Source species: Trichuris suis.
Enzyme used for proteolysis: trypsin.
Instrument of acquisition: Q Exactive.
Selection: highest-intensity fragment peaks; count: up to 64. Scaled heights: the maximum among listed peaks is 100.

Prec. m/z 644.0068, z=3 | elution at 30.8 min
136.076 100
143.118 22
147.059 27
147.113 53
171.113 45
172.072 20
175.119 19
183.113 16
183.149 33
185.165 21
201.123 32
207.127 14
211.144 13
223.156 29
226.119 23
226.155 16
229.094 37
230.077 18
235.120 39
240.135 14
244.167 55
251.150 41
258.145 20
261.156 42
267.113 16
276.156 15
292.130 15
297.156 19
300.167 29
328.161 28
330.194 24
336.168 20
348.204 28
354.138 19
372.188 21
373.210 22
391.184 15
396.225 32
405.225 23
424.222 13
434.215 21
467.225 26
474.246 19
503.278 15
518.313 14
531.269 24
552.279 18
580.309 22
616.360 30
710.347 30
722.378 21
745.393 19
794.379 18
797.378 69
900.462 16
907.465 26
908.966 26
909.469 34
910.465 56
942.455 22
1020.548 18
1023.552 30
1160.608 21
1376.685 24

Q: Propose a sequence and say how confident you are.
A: IGGNVLSEHLLSGTYQNK (prob. 99%)

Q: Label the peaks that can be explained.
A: {"136.076": "Imm-Y", "797.378": "y7", "910.465": "y8", "147.113": "y1", "171.113": "b2", "261.156": "y2", "229.094": "int. GGN", "909.469": "y17^2 iso1", "1023.552": "y9", "710.347": "y6", "328.161": "int. GGNV", "908.966": "y17^2", "467.225": "int. LSEH", "907.465": "b9", "1376.685": "y12", "143.118": "a2", "372.188": "y3-NH3", "1160.608": "y10", "258.145": "int. LSG", "354.138": "int. SEH", "745.393": "y13^2", "1020.548": "b10", "552.279": "y4", "503.278": "y9-H2O^2", "240.135": "int. LSG-H2O", "424.222": "b5-NH3"}

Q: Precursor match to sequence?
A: Computed m/z 644.0058, giving +1.5 ppm error.